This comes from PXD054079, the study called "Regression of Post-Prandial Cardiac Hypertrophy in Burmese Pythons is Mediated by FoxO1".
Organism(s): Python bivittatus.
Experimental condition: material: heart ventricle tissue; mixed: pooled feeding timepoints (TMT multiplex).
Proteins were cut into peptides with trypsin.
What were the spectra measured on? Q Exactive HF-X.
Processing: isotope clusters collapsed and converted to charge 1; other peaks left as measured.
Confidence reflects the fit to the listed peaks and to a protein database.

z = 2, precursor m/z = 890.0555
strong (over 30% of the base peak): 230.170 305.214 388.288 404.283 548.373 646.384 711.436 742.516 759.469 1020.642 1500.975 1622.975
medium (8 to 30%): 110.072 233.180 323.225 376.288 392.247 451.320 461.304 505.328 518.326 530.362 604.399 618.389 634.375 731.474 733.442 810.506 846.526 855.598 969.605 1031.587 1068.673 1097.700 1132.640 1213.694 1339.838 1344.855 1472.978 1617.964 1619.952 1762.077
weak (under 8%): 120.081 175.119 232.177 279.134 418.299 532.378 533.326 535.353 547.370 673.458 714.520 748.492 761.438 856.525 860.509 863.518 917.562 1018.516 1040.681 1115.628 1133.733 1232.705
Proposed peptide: [TMTpro]-VNQLPLVK[TMTpro]PY
P(correct): 99%
Formula: C72[13C]14H141N15[15N]4O20; Precursor error: +0.7 ppm; Bond coverage: 8 of 9; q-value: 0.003; Species: Python bivittatus; Precursor neutral mass: 1778.096 Da; Residues the ladder does not order: P9-Y10
Matched peaks: y2 at 279.134, y3 at 711.436, y4 at 810.506, y6 at 1020.642, y7 at 1133.733, b1 at 404.283, b2 at 518.326, b3 at 646.384, b4 at 759.469, b5 at 856.525, b6 at 969.605, b7 at 1068.673, b8 at 1500.975, a1 at 376.288, a3 at 618.389, a4 at 731.474, a7 at 1040.681, a8 at 1472.978, int(K[TMTpro]P) at 530.362, int(VK[TMTpro]) at 532.378, int(PLVK[TMTpro]) at 742.516, tag ion at 305.214